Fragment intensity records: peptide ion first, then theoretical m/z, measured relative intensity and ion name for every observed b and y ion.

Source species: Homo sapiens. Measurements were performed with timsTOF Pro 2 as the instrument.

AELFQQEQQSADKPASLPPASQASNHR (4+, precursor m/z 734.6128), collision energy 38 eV
314.171|385 [b3]
426.221|329 [y3]
461.239|277 [b4]
484.239|341 [y9^2+]
513.253|566 [y4]
532.765|1000 [y10^2+]
584.290|446 [y5]
668.342|462 [y13^2+]
712.349|337 [y6]
799.381|462 [y7]
870.418|217 [y8]
967.470|759 [y9]
981.493|466 [y19^2+]
1064.523|843 [y10]
1174.073|301 [y22^2+]
1177.607|209 [y11]
1255.612|209 [b24^2+]

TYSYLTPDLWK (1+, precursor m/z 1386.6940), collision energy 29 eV
333.192|1000 [y2]
658.356|521 [y5]
759.404|533 [y6]
1035.551|61 [y8]
1054.509|242 [b9]

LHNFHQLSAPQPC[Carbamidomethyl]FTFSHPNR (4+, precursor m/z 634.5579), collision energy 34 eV
251.150|378 [b2]
262.140|401 [y4^2+]
365.193|305 [b3]
386.215|1000 [y3]
389.193|445 [b6^2+]
445.735|340 [b7^2+]
489.251|350 [b8^2+]
512.262|382 [b4]
523.274|256 [y4]
524.770|196 [b9^2+]
573.296|396 [b10^2+]
583.264|331 [y9^2+]
610.306|450 [y5]
631.790|893 [y10^2+]
637.325|287 [b11^2+]
649.320|142 [b5]
744.346|177 [y12^2+]
757.374|599 [y6]
777.379|401 [b6]
779.865|357 [y13^2+]
858.422|403 [y7]
890.463|375 [b7]
977.495|21 [b8]
1005.490|219 [y8]
1048.532|431 [b9]
1145.585|110 [b10]
1165.521|112 [y9]
1262.573|280 [y10]

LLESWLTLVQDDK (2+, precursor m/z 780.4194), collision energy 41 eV
356.218|281 [b3]
377.167|467 [y3]
443.250|457 [b4]
505.225|428 [y4]
604.294|895 [y5]
629.329|348 [b5]
717.378|414 [y6]
742.413|143 [b6]
818.425|1000 [y7]
931.509|576 [y8]
1055.614|338 [b9]
1117.589|209 [y9]
1204.621|628 [y10]
1333.663|243 [y11]

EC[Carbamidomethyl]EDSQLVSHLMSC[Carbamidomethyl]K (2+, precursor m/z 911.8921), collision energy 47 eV
307.143|904 [y2]
394.175|725 [y3]
419.123|377 [b3]
525.216|958 [y4]
534.150|503 [b4]
638.300|916 [y5]
749.241|419 [b6]
775.359|623 [y6]
862.325|132 [b7]
862.391|988 [y7]
961.459|1000 [y8]
1074.543|575 [y9]
1202.602|479 [y10]
1289.634|443 [y11]
1298.568|653 [b11]

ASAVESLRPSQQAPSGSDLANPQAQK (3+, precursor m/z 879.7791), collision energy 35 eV
458.225|466 [b5]
545.257|570 [b6]
571.320|558 [y5]
627.826|711 [b12^2+]
656.828|1000 [y13^2+]
658.341|589 [b7]
663.344|828 [b13^2+]
685.363|552 [y6]
692.347|331 [y14^2+]
711.870|583 [b14^2+]
756.400|595 [y7]
814.442|711 [b8]
884.927|859 [b18^2+]
912.448|429 [y18^2+]
941.469|503 [b19^2+]
976.987|393 [b20^2+]
984.511|650 [y9]
990.498|405 [y19^2+]
1034.009|546 [b21^2+]
1071.543|675 [y10]
1082.535|570 [b22^2+]
1090.556|620 [y21^2+]
1128.564|393 [y11]
1155.078|61 [y22^2+]
1204.612|656 [y23^2+]
1215.596|55 [y12]
1254.644|344 [b12]
1312.649|613 [y13]
1325.681|393 [b13]

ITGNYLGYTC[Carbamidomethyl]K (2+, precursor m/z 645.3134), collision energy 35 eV
307.143|532 [y2]
386.203|254 [b4]
408.191|805 [y3]
549.267|302 [b5]
571.254|458 [y4]
628.276|1000 [y5]
662.351|239 [b6]
741.360|356 [y6]
904.423|224 [y7]
1018.466|902 [y8]
1075.488|317 [y9]
1176.535|517 [y10]

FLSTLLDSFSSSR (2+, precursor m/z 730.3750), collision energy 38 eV
261.160|638 [b2]
348.192|282 [b3]
349.183|199 [y3]
436.215|213 [y4]
449.239|276 [b4]
562.324|485 [b5]
583.283|339 [y5]
670.315|1000 [y6]
785.342|591 [y7]
898.427|751 [y8]
1011.511|558 [y9]
1112.558|73 [y10]
1199.590|518 [y11]

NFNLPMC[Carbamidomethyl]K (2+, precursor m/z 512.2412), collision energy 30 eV
262.119|228 [b2]
307.143|334 [y2]
376.162|260 [b3]
438.184|47 [y3]
489.246|157 [b4]
535.237|1000 [y4]
648.321|120 [y5]
762.364|262 [y6]
909.432|157 [y7]

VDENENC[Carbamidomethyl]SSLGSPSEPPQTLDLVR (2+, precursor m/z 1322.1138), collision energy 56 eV
502.298|264 [y4]
615.382|1000 [y5]
701.274|638 [b6]
716.430|454 [y6]
941.541|362 [y8]
948.336|339 [b8]
1035.368|391 [b9]
1038.594|414 [y9]
1148.452|523 [b10]
1167.637|345 [y10]
1292.506|408 [b12]
1351.722|259 [y12]
1438.754|506 [y13]
1495.775|293 [y14]
1608.859|339 [y15]

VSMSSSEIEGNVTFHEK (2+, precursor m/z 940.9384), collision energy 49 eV
318.148|850 [b3]
413.214|871 [y3]
560.283|388 [y4]
661.330|912 [y5]
874.442|1000 [y7]
931.463|82 [y8]
950.414|687 [b9]
1060.506|775 [y9]
1173.590|775 [y10]
1220.546|503 [b12]
1302.632|435 [y11]
1389.664|286 [y12]
1476.697|340 [y13]

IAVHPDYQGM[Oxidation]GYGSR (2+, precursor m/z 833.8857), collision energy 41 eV
421.256|708 [b4]
539.257|232 [y5]
633.336|875 [b6]
743.314|1000 [y7]
1034.436|406 [y9]
1246.516|660 [y11]